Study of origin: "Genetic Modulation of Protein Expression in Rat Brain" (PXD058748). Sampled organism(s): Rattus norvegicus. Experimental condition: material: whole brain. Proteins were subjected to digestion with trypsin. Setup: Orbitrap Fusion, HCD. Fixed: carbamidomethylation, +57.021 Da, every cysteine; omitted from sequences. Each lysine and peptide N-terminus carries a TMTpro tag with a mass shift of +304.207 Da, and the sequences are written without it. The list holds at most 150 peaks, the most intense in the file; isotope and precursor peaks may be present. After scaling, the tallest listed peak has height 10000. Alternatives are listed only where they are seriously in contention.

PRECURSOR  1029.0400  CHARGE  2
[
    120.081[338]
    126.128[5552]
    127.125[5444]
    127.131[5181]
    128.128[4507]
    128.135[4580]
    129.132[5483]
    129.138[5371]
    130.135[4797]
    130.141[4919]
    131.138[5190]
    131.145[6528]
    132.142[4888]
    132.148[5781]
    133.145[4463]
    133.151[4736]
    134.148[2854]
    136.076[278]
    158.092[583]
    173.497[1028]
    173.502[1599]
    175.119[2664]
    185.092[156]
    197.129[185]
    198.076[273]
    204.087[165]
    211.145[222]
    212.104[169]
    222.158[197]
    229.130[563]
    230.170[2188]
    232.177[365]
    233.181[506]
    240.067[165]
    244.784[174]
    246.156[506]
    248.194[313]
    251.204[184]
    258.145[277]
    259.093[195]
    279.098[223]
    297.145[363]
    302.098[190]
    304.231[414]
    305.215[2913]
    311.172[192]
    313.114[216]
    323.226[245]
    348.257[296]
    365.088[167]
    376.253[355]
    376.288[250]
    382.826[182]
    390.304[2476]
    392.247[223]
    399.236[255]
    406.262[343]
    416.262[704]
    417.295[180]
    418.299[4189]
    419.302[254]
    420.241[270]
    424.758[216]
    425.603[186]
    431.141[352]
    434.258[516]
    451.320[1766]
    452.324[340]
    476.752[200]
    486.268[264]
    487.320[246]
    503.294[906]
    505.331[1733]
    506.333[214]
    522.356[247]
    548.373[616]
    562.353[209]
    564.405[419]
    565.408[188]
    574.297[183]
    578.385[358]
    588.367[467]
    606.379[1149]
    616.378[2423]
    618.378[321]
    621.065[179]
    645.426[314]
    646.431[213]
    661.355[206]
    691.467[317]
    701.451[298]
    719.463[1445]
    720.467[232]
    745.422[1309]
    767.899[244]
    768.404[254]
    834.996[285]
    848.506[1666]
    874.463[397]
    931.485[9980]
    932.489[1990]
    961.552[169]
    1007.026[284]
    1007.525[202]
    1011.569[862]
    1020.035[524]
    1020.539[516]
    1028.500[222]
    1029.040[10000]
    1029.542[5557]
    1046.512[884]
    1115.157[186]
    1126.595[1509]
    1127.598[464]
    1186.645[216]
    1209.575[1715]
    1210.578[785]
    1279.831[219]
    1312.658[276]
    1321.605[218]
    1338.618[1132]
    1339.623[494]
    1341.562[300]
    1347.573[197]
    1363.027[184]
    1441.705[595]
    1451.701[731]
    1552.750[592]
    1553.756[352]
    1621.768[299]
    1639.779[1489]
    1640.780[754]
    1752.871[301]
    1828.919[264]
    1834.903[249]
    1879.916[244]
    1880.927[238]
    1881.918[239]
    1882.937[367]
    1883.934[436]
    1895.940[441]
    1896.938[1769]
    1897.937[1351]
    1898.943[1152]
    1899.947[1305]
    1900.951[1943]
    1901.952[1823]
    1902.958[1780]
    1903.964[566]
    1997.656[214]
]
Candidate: LSTLEYDGEEISGLAR - confident
Precursor error: +0.3 ppm | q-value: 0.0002 | Protein match: Semaphorin 6D (Sema6d, A0A0G2JZC4) | Residues: 150-165 | Protein's organism: Rattus norvegicus | Observed mass: 2056.065 Da
Marked peaks:
126.128 → tag reporter
127.125 → tag reporter
127.131 → tag reporter
128.128 → tag reporter
128.135 → tag reporter
129.132 → tag reporter
129.138 → tag reporter
130.135 → tag reporter
130.141 → tag reporter
131.138 → tag reporter
131.145 → tag reporter
132.142 → tag reporter
132.148 → tag reporter
133.145 → tag reporter
133.151 → tag reporter
134.148 → tag reporter
136.076 → imm(Y)
158.092 → y1-NH3
175.119 → y1
229.130 → y2-NH3
246.156 → y2
258.145 → internal-ISG
259.093 → internal-EE
279.098 → internal-YD
302.098 → internal-DGE
305.215 → intact tag
390.304 → a1
399.236 → y4-NH3
416.262 → y4
418.299 → b1
419.302 → b1 iso1
431.141 → internal-DGEE
486.268 → y5-NH3
487.320 → b2-H2O
503.294 → y5
505.331 → b2
506.333 → b2 iso1
578.385 → a3
588.367 → b3-H2O
606.379 → b3
616.378 → y6
691.467 → a4
701.451 → b4-H2O
719.463 → b4
720.467 → b4 iso1
745.422 → y7
848.506 → b5
874.463 → y8
931.485 → y9
932.489 → y9 iso1
1011.569 → b6
1020.035 → p-H2O²⁺
1020.539 → p-H2O²⁺ iso1
1029.040 → p²⁺
1029.542 → p²⁺ iso1
1046.512 → y10
1126.595 → b7
1127.598 → b7 iso1
1209.575 → y11
1210.578 → y11 iso1
1312.658 → b9
1338.618 → y12
1339.623 → y12 iso1
1441.705 → b10
1451.701 → y13
1552.750 → y14
1553.756 → y14 iso1
1621.768 → y15-H2O
1639.779 → y15
1640.780 → y15 iso1